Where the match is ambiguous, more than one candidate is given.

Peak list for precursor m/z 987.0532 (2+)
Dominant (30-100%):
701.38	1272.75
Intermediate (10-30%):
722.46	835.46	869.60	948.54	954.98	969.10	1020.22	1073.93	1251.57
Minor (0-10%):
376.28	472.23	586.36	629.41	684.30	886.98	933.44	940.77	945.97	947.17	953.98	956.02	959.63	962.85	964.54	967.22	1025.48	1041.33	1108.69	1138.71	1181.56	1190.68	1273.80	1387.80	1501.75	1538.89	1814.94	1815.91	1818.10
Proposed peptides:
  [TMT6plex]-LENDPNIIIC[Carbamidomethyl]WK[TMT6plex] (high)
Formula: C84[13C]8H147N19[15N]2O24S; Monoisotopic mass: 1972.0858 Da; Matched intensity: 57%; Taxon: Homo sapiens
Fragment ions:
m/z 376.28: y1+
m/z 472.23: b2+
m/z 586.36: b3+
m/z 684.30: b4-NH3+
m/z 701.38: b4+
m/z 722.46: y3+
m/z 835.46: y4+
m/z 948.54: y5+
m/z 1025.48: b7+
m/z 1138.71: b8+
m/z 1251.57: b9+
m/z 1272.75: y8+
m/z 1273.80: y8+ isotope
m/z 1387.80: y9+
m/z 1501.75: y10+

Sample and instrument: Sampled organism(s): Homo sapiens. Sample conditions: run type: fraction series; strain: Jurkat; material: cells; health: T-cell acute lymphoblastic leukemia cell line; time: 4 hours; tmt channels: vehicle (DMSO) x3, ALV1 1 µM, ALV2 1 µM; fraction: 7. The digest was prepared with trypsin. MS2 spectra: CID, acquired on Orbitrap Fusion Lumos. The fragment scans are low resolution (about ±0.5 m/z).